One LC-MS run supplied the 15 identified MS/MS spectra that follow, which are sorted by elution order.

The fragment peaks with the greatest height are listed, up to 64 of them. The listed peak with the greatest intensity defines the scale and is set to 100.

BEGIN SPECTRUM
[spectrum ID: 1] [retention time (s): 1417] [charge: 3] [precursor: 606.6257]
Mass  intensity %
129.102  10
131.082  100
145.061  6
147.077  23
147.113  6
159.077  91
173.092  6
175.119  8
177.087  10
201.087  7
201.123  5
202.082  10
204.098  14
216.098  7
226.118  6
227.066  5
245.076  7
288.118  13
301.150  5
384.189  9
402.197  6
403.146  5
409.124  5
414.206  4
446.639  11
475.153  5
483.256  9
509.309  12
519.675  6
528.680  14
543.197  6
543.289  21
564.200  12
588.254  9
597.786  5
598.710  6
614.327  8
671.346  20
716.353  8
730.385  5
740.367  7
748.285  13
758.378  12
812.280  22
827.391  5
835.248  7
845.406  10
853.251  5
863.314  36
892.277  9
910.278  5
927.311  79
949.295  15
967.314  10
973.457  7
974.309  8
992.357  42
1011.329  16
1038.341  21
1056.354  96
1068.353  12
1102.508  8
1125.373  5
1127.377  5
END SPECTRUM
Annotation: {"177.087": "y2", "588.254": "y6", "716.353": "y7", "543.289": "b5", "614.327": "b6", "671.346": "b7", "758.378": "b8", "845.406": "b9", "973.457": "b10", "1102.508": "b11", "159.077": "y2-H2O", "216.098": "y3-H2O", "740.367": "b8-H2O", "827.391": "b9-H2O", "414.206": "b9-H2O++", "730.385": "a8", "483.256": "int QEKP"}
Top hit: RASIDAGSSQEKPQEGSA - near certain, 99%
Modified residues: none | Calculated mass: 1816.8551 Da | Organism: Ectocarpus siliculosus | Order not shown by the fragments: R1-D5, P13-G16, S17-A18

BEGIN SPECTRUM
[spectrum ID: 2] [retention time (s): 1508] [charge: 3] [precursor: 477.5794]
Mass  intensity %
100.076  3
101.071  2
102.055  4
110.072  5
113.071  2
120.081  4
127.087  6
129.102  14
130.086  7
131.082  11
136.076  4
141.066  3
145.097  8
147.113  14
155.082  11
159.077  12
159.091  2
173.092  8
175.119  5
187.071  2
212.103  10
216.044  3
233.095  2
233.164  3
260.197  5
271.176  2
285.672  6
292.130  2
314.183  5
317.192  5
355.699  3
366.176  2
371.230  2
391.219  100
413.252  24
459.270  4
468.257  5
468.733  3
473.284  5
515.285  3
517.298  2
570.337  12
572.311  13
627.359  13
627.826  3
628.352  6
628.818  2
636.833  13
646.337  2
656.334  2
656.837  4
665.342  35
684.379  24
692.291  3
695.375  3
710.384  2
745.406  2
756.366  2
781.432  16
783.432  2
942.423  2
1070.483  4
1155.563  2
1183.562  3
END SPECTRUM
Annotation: {"147.113": "y1", "260.197": "y2", "517.298": "y4", "646.337": "y5", "745.406": "y6", "515.285": "y8++", "572.311": "y9++", "636.833": "y10++", "665.342": "y11++", "159.077": "b2", "129.102": "y1-H2O", "130.086": "y1-NH3", "371.230": "y3-NH3", "627.826": "y10-H2O++", "656.334": "y11-H2O++", "656.837": "y11-NH3++", "141.066": "b2-H2O", "131.082": "a2", "101.071": "Q immonium", "102.055": "E immonium"}
Top hit: TGENQRVEEQLK - near certain, 99%
Modified residues: none | Calculated mass: 1429.7161 Da | Organism: Ectocarpus siliculosus | Order not shown by the fragments: Q5-R6, E9-Q10

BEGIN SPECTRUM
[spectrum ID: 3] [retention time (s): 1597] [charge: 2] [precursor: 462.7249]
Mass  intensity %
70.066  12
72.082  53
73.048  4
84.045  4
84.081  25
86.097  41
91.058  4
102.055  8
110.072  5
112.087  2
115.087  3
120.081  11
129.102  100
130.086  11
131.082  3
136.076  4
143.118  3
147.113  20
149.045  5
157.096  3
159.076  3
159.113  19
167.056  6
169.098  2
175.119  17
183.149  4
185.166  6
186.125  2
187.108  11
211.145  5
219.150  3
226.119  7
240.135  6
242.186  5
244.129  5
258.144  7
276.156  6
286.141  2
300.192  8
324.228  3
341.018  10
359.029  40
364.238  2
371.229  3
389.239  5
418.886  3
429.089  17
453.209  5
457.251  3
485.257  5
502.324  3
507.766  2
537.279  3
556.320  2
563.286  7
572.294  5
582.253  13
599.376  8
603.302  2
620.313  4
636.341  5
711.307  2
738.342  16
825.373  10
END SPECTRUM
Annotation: {"175.119": "y1", "453.209": "y3", "582.253": "y4", "738.342": "y6", "825.373": "y7", "187.108": "b2", "244.129": "b3", "169.098": "b2-H2O", "226.119": "b3-H2O", "159.113": "a2", "286.141": "int GVE", "72.082": "V immonium", "84.045": "E-H2O immonium", "102.055": "E immonium", "112.087": "R-NH3 immonium", "136.076": "Y immonium"}
Top hit: VSGVEYDR - near certain, 99%
Modified residues: none | Calculated mass: 923.4349 Da | Organism: Ectocarpus siliculosus | Order not shown by the fragments: Y6-D7

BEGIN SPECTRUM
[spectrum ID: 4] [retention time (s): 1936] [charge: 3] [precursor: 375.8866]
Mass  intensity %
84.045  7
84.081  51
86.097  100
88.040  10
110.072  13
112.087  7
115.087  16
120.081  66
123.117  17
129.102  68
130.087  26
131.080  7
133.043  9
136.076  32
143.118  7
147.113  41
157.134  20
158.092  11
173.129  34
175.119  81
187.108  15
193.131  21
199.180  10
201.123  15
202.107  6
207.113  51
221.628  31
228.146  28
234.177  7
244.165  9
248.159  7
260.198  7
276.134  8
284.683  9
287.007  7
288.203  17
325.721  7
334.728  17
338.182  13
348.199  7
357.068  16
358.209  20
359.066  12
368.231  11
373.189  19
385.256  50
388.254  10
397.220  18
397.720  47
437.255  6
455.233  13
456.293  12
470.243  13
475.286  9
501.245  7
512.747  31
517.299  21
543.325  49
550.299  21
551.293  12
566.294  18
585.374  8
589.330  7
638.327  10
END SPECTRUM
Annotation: {"175.119": "y1", "288.203": "y2", "385.256": "y3", "193.131": "y3++", "456.293": "y4", "543.325": "y5", "276.134": "b2", "373.189": "b3", "470.243": "b4", "158.092": "y1-NH3", "368.231": "y3-NH3", "455.233": "int M[Oxidation]PPL", "84.081": "K-NH3 immonium", "86.097": "L/I immonium", "112.087": "R-NH3 immonium"}
Top hit: KM[Oxidation]PPLSAPLR - near certain, 99%
Modified residues: oxidation on M2 | Calculated mass: 1124.6376 Da | Organism: Ectocarpus siliculosus | Order not shown by the fragments: K1-M2

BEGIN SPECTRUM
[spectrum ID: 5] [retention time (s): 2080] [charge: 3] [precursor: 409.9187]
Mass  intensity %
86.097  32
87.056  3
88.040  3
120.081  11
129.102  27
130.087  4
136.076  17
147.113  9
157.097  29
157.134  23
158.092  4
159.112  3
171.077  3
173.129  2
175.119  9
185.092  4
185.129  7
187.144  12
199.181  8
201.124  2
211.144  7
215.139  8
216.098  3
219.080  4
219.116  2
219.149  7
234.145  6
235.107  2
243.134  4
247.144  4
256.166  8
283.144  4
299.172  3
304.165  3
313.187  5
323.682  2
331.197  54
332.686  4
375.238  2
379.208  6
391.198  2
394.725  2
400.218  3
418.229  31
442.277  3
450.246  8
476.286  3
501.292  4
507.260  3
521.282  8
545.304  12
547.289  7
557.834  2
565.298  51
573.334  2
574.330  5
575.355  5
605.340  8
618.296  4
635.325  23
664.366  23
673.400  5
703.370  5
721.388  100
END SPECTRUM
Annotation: {"175.119": "y1", "545.304": "y5", "673.400": "y6", "501.292": "y9++", "557.834": "y10++", "158.092": "y1-NH3", "199.181": "a2", "86.097": "L/I immonium", "87.056": "N immonium"}
Top hit: LLNTIKPSSVR - very likely, 90%
Modified residues: none | Calculated mass: 1226.7347 Da | Organism: Ectocarpus siliculosus | Order not shown by the fragments: N3-I5, P7-V10

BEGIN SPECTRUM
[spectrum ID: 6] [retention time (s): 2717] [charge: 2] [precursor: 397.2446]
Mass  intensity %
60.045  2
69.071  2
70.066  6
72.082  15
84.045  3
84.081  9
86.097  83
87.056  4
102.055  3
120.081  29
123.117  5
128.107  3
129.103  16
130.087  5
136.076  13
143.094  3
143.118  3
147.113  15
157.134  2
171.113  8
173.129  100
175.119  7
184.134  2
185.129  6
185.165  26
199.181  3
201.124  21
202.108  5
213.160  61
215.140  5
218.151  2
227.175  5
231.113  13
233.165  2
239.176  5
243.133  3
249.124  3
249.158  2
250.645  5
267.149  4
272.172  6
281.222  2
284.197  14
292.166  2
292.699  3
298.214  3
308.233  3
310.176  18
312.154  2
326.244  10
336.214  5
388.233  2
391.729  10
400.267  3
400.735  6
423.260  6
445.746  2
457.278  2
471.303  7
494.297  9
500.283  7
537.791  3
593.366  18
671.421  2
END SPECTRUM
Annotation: {"147.113": "y1", "310.176": "y2", "423.260": "y3", "494.297": "y4", "593.366": "y5", "201.124": "b2", "129.103": "y1-H2O", "130.087": "y1-NH3", "292.166": "y2-H2O", "60.045": "a1", "173.129": "a2", "143.118": "int VA-CO", "157.134": "int AL-CO", "171.113": "int VA", "185.129": "int AL", "185.165": "int IV-CO", "213.160": "int IV", "284.197": "int IVA", "72.082": "V immonium", "84.081": "K-NH3 immonium", "86.097": "L/I immonium", "136.076": "Y immonium"}
Top hit: SIVALYK - near certain, 99%
Modified residues: none | Calculated mass: 792.4745 Da | Organism: Ectocarpus siliculosus | Order not shown by the fragments: S1-I2

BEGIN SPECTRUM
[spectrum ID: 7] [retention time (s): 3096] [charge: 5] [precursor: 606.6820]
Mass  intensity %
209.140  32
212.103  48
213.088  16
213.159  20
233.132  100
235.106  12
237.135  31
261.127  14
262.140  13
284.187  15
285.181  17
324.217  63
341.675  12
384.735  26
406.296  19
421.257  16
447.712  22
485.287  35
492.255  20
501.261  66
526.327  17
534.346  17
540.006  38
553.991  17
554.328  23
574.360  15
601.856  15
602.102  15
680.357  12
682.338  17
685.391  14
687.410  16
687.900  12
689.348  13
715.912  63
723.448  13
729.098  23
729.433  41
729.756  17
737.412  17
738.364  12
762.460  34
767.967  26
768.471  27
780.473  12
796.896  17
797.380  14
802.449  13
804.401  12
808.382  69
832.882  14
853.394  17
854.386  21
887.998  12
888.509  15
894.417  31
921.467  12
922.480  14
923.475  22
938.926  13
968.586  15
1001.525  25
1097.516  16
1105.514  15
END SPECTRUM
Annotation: {"262.140": "y2", "682.338": "y5", "341.675": "y5++", "797.380": "y6", "894.417": "y7", "447.712": "y7++", "1105.514": "y9", "853.394": "y21+++", "261.127": "b2", "501.261": "y4-H2O", "233.132": "a2"}
Top hit: M[Oxidation]IPNPDYKGPWEHPM[Oxidation]VPNPDYKEDK - very likely, 90%
Modified residues: oxidation on M1 and oxidation on M15 | Calculated mass: 3028.3735 Da | Organism: Ectocarpus siliculosus | Order not shown by the fragments: M1-I2, P3-N4, P5-V16, P17-N18, Y21-E23, D24-K25

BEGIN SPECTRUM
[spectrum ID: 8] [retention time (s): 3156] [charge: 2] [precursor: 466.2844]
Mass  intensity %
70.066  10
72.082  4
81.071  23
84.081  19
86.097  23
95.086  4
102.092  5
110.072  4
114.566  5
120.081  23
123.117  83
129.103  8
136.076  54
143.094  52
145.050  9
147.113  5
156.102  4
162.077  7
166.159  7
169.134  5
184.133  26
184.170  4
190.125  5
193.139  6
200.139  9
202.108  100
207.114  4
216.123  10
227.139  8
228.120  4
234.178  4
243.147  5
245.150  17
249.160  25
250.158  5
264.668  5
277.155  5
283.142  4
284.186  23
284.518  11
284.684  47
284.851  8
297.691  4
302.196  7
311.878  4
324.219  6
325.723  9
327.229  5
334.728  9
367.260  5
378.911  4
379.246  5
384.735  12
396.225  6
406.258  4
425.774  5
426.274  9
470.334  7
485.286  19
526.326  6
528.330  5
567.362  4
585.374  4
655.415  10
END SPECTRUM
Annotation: {"147.113": "y1", "470.334": "y4", "655.415": "y6", "277.155": "b2", "129.103": "y1-H2O", "249.160": "a2", "70.066": "P immonium", "84.081": "K-NH3 immonium", "86.097": "L/I immonium", "136.076": "Y immonium"}
Top hit: YLANPLIK - very likely, 90%
Modified residues: none | Calculated mass: 930.5539 Da | Organism: Ectocarpus siliculosus | Order not shown by the fragments: Y1-L2, A3-N4, P5-I7

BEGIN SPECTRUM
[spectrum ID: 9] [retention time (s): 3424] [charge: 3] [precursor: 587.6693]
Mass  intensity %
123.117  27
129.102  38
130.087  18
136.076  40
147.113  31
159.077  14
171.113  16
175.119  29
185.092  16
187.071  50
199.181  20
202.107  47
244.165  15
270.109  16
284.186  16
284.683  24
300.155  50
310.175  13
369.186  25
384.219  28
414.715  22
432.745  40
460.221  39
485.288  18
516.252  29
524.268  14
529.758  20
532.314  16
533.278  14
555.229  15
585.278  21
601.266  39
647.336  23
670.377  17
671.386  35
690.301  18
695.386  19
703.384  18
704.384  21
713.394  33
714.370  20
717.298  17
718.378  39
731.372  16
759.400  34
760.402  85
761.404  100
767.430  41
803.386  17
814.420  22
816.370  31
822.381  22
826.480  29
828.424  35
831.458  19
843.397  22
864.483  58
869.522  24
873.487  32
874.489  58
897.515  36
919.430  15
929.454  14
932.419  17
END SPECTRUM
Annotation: {"147.113": "y1", "244.165": "y2", "670.377": "y6", "767.430": "y7", "384.219": "y7++", "864.483": "y8", "432.745": "y8++", "713.394": "b7", "826.480": "b8", "897.515": "b9", "129.102": "y1-H2O", "130.087": "y1-NH3", "185.092": "b2-H2O", "695.386": "b7-H2O", "869.522": "a9", "524.268": "int PPDLT"}
Top hit: TTRPGLSLAPPPDLTPK - very likely, 90%
Modified residues: none | Calculated mass: 1759.9832 Da | Organism: Ectocarpus siliculosus | Order not shown by the fragments: T1-S7, P12-T15

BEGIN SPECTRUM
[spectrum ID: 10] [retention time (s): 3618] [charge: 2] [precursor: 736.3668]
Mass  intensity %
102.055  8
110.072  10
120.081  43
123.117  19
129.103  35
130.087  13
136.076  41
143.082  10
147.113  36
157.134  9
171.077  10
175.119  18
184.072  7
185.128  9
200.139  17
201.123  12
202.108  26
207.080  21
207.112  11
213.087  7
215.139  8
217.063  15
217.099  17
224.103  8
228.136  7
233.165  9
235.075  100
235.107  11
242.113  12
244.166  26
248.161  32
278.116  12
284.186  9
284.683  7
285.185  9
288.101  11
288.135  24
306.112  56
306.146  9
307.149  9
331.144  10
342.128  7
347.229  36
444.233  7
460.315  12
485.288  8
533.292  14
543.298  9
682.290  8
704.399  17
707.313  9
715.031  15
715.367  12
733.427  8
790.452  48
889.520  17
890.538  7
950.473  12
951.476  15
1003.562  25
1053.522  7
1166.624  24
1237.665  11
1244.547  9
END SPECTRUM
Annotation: {"147.113": "y1", "248.161": "y2", "347.229": "y3", "460.315": "y4", "733.427": "y6", "790.452": "y7", "889.520": "y8", "1003.562": "y9", "1166.624": "y10", "1237.665": "y11", "235.075": "b2", "306.112": "b3", "682.290": "b6", "129.103": "y1-H2O", "130.087": "y1-NH3", "171.077": "b2-CH4SO", "217.063": "b2-H2O", "242.113": "b3-CH4SO", "288.101": "b3-H2O", "207.080": "a2", "278.116": "a3", "201.123": "int VT", "207.112": "int AY-CO", "235.107": "int AY", "331.144": "int GC[Carbamidomethyl]L", "136.076": "Y immonium"}
Top hit: M[Oxidation]SAYNVGC[Carbamidomethyl]LIVTK - near certain, 99%
Modified residues: oxidation on M1 and carbamidomethylation on C8 | Calculated mass: 1470.7211 Da | Organism: Ectocarpus siliculosus | Order not shown by the fragments: M1-S2, C8-L9

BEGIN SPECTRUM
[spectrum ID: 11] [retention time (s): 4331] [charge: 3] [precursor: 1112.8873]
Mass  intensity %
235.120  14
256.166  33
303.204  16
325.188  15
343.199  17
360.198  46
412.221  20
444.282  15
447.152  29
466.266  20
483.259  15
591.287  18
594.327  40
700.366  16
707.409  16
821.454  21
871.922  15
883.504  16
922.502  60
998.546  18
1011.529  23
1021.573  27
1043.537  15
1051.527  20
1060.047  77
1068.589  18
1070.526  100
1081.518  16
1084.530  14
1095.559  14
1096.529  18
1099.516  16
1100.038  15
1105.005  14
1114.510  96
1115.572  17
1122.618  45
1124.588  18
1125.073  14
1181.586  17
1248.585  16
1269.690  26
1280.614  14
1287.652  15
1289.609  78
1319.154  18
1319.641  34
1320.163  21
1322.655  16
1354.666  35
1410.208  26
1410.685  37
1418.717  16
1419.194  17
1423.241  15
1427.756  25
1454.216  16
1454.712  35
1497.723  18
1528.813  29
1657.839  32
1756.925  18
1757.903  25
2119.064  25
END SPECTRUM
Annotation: {"303.204": "y3", "466.266": "y4", "594.327": "y6", "707.409": "y7", "821.454": "y8", "922.502": "y9", "1021.573": "y10", "1122.618": "y11", "1269.690": "y12", "1427.756": "y14", "1528.813": "y15", "1657.839": "y16", "1756.925": "y17", "1011.529": "y19++", "2119.064": "y20", "1060.047": "y20++", "1319.154": "y24++", "1354.666": "y25++", "1418.717": "y26++", "1454.216": "y27++", "1497.723": "y28++", "256.166": "b3", "343.199": "b4", "700.366": "b8", "1051.527": "y20-NH3++", "1115.572": "y21-H2O++", "325.188": "b4-H2O", "412.221": "b5-H2O", "483.259": "b6-H2O", "1099.516": "b21-NH3++", "235.120": "int PH", "591.287": "int PHQVE", "1454.712": "y27++ isotope"}
Top hit: ALASSAQAM[Oxidation]ELEPHQVETGTFTVTNLGAYGVK - near certain, 99%
Modified residues: oxidation on M9 | Calculated mass: 3335.6344 Da | Organism: Ectocarpus siliculosus | Order not shown by the fragments: A1-A3, M9-E12, H14-Q15, G19-T20, G27-A28, G30-K32

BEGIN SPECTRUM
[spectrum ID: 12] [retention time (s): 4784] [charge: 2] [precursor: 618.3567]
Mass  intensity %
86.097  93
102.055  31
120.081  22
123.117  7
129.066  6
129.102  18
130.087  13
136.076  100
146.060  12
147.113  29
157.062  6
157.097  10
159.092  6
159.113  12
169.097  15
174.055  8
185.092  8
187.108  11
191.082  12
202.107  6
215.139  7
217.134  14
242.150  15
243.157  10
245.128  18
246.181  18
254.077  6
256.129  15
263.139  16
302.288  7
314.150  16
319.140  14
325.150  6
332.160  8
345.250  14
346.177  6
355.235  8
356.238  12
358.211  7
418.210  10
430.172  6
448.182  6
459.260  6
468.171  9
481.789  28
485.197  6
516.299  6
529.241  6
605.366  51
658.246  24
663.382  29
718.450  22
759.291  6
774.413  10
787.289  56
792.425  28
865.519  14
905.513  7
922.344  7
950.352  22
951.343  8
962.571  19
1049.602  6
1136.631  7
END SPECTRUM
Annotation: {"147.113": "y1", "605.366": "y5", "718.450": "y6", "865.519": "y7", "962.571": "y8", "481.789": "y8++", "1049.602": "y9", "1136.631": "y10", "187.108": "b2", "129.102": "y1-H2O", "130.087": "y1-NH3", "516.299": "y9-H2O++", "169.097": "b2-H2O", "256.129": "b3-H2O", "159.113": "a2", "314.150": "int SPF-H2O", "332.160": "int SPF", "346.177": "int PTF", "358.211": "int PFL", "459.260": "int FLPT", "86.097": "L/I immonium", "120.081": "F immonium"}
Top hit: VSSPFLPTFLK - near certain, 99%
Modified residues: none | Calculated mass: 1234.6962 Da | Organism: Ectocarpus siliculosus | Order not shown by the fragments: P7-L10

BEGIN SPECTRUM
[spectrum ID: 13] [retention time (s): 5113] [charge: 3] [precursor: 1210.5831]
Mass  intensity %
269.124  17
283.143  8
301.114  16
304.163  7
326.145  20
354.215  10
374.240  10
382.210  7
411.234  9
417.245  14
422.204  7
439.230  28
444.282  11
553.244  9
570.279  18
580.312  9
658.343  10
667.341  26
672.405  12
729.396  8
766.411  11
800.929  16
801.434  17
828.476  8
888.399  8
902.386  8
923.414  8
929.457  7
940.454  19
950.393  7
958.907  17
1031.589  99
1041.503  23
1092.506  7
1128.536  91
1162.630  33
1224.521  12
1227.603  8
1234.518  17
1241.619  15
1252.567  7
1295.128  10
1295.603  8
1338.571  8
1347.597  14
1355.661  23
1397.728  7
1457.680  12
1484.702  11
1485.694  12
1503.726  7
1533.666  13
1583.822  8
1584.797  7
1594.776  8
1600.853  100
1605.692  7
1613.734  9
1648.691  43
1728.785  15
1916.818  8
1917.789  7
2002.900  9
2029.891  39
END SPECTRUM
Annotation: {"374.240": "y4", "672.405": "y7", "1031.589": "y10", "1162.630": "y11", "1600.853": "y15", "800.929": "y15++", "888.399": "b8", "1234.518": "b12", "1347.597": "b13", "1533.666": "b15", "1648.691": "b16", "1916.818": "b19", "958.907": "b19++", "2029.891": "b20", "1583.822": "y15-NH3", "1594.776": "y32-NH3++", "950.393": "b19-NH3++", "283.143": "a2", "269.124": "int PNG", "326.145": "int PNN", "382.210": "int PNGI", "439.230": "int IPNN", "801.434": "y15++ isotope"}
Top hit: YFNPTGAHSSGDIGEDPNGIPNNLMPYVAQVAVGK - very likely, 90%
Modified residues: none | Calculated mass: 3628.7256 Da | Organism: Ectocarpus siliculosus | Order not shown by the fragments: Y1-H8, S9-D12, G14-E15, P17-G19, P21-L24, P26-V28, A29-V31, A32-K35

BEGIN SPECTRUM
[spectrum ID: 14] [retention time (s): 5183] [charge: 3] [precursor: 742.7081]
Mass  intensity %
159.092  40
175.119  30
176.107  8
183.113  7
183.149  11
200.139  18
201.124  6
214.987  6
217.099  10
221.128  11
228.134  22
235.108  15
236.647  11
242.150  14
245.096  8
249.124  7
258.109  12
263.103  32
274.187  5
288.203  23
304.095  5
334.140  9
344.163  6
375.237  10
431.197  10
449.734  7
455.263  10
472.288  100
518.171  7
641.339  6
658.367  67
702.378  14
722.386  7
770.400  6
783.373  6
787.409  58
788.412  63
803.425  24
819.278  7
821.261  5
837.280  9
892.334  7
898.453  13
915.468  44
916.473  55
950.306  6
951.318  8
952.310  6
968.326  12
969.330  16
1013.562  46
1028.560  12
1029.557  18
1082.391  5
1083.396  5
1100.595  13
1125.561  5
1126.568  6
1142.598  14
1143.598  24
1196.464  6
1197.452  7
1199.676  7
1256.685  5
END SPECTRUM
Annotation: {"175.119": "y1", "288.203": "y2", "702.378": "y6", "803.425": "y7", "1013.562": "y9", "1100.595": "y10", "722.386": "y13++", "249.124": "b2", "783.373": "b7", "770.400": "y14-H2O++", "221.128": "a2"}
Top hit: FTSSVFNPM[Oxidation]VSPITGELDLR - very likely, 90%
Modified residues: oxidation on M9 | Calculated mass: 2225.1038 Da | Organism: Ectocarpus siliculosus | Order not shown by the fragments: F1-T2, S3-N7, P8-V10, P12-I13, G15-D18
Likely co-fragmented peptide: FDASDEDGMINLQEWPTVR (3+), giving b2 263.103, y2 274.187, b3 334.140, y3 375.237, y4 472.288, y5 658.367, y6 787.409, y7 915.468, b9 968.326, y8 1028.560, y9 1142.598

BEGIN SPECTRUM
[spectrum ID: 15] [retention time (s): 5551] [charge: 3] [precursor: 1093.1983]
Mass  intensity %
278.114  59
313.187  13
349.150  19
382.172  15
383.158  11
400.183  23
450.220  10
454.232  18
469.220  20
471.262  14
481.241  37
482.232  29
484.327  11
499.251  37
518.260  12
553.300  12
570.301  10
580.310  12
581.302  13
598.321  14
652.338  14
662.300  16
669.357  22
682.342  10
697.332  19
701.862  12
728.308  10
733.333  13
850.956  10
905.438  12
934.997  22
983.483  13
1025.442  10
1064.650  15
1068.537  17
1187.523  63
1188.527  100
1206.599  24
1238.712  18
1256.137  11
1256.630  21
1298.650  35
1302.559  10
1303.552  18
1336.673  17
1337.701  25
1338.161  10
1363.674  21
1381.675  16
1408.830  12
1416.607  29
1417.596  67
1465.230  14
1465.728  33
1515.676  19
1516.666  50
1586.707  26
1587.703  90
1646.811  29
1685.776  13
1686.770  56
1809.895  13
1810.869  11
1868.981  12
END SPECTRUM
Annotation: {"450.220": "y4", "662.300": "y6", "733.333": "y7", "1025.442": "y9", "1363.674": "y12", "682.342": "y12++", "1646.811": "y14", "905.438": "y15++", "983.483": "y17++", "1068.537": "y19++", "1206.599": "y21++", "1256.137": "y22++", "1465.230": "y26++", "278.114": "b2", "349.150": "b3", "1256.630": "y22++ isotope", "1465.728": "y26++ isotope"}
Top hit: YNAPASYVFEGIGVYPWPKLYEAPDSESK - very likely, 90%
Modified residues: none | Calculated mass: 3276.5655 Da | Organism: Ectocarpus siliculosus | Order not shown by the fragments: Y1-N2, P4-Y7, F9-E10, G11-I12, G13-V14, P16-W17, P18-L20, Y21-E22, P24-D25, S26-K29
Likely co-fragmented peptide: EGVNVVAVNDPFMDIDYMR (2+), giving b4 400.183, y3 469.220, b5 499.251, b6 598.321, b7 669.357, y5 697.332, y9 1187.523, y10 1302.559, y13 1586.707, y14 1685.776

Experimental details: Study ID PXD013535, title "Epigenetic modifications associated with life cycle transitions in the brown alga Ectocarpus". The sample was obtained from Ectocarpus siliculosus. Proteolytic enzyme: trypsin. The instrument was Q Exactive HF-X, and the fragmentation method was HCD.